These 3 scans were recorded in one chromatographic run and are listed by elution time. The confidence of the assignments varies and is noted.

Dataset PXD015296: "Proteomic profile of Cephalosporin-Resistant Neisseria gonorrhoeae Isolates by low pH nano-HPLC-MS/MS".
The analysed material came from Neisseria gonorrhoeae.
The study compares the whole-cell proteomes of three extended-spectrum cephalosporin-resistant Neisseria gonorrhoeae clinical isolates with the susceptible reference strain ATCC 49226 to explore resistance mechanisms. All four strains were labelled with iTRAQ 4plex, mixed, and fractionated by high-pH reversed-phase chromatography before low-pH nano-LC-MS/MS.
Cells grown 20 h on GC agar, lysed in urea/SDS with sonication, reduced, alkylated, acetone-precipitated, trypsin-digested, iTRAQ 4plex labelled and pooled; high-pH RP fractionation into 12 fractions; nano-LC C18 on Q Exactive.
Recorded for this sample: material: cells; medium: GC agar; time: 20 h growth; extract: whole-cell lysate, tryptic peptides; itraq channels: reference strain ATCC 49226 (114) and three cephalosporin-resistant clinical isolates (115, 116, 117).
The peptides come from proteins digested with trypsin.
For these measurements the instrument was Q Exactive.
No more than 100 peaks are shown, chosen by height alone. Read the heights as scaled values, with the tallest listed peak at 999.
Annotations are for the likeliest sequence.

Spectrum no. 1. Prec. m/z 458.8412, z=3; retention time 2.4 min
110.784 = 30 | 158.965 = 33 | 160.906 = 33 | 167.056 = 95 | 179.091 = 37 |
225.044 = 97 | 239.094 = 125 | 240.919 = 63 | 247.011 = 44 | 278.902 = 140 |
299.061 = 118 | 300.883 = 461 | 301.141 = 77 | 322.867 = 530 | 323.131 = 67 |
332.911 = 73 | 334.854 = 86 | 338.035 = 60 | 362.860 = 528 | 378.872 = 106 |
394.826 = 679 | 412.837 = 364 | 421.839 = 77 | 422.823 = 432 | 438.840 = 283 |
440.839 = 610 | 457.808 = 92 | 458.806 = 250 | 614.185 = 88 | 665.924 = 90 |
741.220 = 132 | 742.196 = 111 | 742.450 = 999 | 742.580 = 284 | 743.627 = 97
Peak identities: nothing assigned
Peptide candidates: no confident match

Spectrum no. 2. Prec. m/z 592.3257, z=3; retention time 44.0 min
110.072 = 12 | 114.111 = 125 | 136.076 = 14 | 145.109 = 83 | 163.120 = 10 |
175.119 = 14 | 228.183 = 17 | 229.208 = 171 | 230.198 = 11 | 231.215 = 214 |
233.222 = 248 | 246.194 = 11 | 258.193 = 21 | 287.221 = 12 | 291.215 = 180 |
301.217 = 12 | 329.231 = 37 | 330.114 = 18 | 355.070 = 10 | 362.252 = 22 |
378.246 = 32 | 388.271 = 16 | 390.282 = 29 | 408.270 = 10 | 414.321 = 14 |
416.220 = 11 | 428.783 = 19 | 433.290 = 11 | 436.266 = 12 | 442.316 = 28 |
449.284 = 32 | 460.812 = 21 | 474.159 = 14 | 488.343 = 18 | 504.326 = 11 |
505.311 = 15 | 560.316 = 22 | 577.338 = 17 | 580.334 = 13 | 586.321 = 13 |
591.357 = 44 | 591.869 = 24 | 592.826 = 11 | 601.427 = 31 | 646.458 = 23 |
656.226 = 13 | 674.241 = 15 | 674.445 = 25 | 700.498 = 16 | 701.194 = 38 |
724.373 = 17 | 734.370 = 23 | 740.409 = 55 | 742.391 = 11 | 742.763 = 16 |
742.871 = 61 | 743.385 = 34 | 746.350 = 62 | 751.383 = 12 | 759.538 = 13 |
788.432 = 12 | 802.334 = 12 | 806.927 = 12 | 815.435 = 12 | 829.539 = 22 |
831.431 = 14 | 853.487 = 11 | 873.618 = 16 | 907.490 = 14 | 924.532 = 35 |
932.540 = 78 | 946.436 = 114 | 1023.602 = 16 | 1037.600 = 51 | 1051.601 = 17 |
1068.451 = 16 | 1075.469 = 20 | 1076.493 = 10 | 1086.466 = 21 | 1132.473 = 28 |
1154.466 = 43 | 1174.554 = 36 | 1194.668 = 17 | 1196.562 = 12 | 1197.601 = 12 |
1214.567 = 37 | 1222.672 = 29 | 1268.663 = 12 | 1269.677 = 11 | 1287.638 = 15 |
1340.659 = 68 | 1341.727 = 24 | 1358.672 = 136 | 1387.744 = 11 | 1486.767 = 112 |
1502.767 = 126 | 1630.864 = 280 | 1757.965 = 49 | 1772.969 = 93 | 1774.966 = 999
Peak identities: nothing assigned
Peptide candidates: no confident match

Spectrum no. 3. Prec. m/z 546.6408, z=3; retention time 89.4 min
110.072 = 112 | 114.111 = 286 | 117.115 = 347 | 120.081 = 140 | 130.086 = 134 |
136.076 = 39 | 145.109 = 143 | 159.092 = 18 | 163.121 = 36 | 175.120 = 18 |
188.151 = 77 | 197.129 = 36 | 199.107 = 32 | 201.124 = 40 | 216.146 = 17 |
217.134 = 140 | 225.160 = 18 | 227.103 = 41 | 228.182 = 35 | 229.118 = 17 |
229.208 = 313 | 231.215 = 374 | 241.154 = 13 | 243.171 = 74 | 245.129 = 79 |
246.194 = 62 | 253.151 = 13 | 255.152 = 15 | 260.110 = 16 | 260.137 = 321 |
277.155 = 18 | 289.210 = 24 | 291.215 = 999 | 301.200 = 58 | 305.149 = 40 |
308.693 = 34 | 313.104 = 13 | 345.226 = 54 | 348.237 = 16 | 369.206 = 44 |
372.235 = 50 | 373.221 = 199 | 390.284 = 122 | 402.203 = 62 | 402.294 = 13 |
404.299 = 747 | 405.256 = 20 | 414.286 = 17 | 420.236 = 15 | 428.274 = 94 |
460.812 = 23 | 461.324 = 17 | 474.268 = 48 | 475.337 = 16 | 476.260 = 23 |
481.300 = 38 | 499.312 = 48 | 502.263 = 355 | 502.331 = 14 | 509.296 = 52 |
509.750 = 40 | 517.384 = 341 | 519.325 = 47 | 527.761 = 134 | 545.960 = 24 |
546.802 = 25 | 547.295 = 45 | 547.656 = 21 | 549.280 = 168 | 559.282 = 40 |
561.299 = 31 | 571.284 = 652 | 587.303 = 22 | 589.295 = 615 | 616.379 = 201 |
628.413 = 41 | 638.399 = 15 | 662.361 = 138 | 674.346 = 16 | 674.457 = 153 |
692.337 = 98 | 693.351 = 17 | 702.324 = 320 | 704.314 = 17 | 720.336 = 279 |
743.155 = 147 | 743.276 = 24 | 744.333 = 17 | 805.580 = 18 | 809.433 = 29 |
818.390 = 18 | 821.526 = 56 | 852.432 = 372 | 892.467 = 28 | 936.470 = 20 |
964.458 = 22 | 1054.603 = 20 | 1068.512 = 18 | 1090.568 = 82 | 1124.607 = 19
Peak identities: y1 +K(+144.10) = 291.22, y2 +L = 404.30, b1 +(+144.10)-D = 260.14, b2 +I = 373.22, b3 +T = 474.27, b4 +S = 561.30, a2 = 345.23, immonium Y = 136.08, intact tag = 145.11, tag reporter = 114.11, tag reporter = 117.12
Peptide candidates:
1) (+144.10)-DITSQEGYPVLK(+144.10) (prob. 0.45)